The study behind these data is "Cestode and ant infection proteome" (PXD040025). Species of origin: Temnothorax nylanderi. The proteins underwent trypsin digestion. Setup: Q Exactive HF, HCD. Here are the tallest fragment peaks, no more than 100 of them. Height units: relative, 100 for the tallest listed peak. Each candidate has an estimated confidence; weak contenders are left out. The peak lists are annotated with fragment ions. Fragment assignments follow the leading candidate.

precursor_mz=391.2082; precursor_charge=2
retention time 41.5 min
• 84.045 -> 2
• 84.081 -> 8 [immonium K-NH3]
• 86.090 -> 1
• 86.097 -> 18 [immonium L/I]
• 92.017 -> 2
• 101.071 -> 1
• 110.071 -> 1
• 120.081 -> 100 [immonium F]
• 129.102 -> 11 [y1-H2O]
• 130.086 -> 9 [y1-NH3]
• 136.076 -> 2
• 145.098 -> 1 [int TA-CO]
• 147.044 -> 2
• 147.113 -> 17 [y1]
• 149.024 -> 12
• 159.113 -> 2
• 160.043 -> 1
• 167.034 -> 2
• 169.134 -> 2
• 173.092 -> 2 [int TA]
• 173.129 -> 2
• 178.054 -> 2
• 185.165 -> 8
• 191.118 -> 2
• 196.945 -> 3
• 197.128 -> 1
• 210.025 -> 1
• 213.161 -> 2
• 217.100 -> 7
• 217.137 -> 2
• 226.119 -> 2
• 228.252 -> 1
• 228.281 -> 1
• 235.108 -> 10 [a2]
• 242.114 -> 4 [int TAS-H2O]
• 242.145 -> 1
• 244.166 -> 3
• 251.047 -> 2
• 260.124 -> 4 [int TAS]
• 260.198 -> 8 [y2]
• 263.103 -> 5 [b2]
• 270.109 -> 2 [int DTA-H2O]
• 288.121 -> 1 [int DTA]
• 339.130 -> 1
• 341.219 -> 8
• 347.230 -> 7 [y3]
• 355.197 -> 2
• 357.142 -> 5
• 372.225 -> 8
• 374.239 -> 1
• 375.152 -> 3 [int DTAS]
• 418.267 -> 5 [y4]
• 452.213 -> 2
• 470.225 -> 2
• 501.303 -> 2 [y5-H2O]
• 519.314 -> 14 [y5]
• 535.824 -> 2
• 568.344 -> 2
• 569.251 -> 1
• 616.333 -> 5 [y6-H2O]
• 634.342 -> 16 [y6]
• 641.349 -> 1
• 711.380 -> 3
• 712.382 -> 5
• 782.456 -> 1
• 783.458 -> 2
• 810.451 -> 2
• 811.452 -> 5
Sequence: FDTASLK
Confidence: 99%
Mods: none | Molecular formula: C35H56N8O12 | Theoretical neutral mass: 780.4018 Da | Precursor mass error: +0.1 ppm | Intensity explained: 67% | Backbone bonds with an ion: 6 of 6 | Neutral mass: 780.402 Da | Order taken from the database: none